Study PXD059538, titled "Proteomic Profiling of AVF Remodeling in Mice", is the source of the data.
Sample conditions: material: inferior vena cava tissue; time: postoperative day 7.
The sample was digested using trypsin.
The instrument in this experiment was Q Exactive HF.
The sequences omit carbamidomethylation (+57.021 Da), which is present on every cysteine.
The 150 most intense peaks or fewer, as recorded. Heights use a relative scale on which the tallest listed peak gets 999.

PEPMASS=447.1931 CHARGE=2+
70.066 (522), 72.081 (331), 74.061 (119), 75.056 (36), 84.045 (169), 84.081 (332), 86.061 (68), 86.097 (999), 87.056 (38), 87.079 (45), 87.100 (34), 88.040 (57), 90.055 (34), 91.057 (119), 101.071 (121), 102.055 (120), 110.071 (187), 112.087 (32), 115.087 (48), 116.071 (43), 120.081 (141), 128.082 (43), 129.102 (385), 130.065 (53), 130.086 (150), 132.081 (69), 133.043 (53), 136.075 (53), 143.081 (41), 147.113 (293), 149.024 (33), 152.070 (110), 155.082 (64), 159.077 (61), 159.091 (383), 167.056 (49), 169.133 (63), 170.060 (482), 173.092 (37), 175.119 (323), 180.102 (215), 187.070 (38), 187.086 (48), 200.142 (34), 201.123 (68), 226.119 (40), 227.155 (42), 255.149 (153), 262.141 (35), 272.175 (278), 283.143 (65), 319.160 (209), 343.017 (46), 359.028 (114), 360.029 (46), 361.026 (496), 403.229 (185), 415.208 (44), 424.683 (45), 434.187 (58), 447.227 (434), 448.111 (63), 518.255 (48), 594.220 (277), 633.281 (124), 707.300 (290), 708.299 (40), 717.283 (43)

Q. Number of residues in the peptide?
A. It has 7 residues.

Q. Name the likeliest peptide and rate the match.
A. {"WLCDGDK": 0.99}

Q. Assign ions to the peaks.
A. 147.113 (y1) | 262.141 (y2) | 319.160 (y3) | 434.187 (y4) | 594.220 (y5) | 707.300 (y6) | 129.102 (y1-H2O) | 130.086 (y1-NH3) | 272.175 (a2) | 448.111 (internal CDGD) | 84.081 (K-NH3 immonium) | 86.097 (L/I immonium) | 88.040 (D immonium) | 133.043 (C(cam) immonium) | 159.091 (W immonium) | 87.100 (L/I immonium M+1) | 708.299 (y6 M+1)

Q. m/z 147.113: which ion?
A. The peak at m/z 147.113 comes from y1, that is, the last residue (K), charge 1+.

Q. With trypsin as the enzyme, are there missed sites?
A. None were missed.

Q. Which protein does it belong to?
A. Prolow-density lipoprotein receptor-related protein 1 (Lrp1, Q91ZX7), residues 2793 to 2799.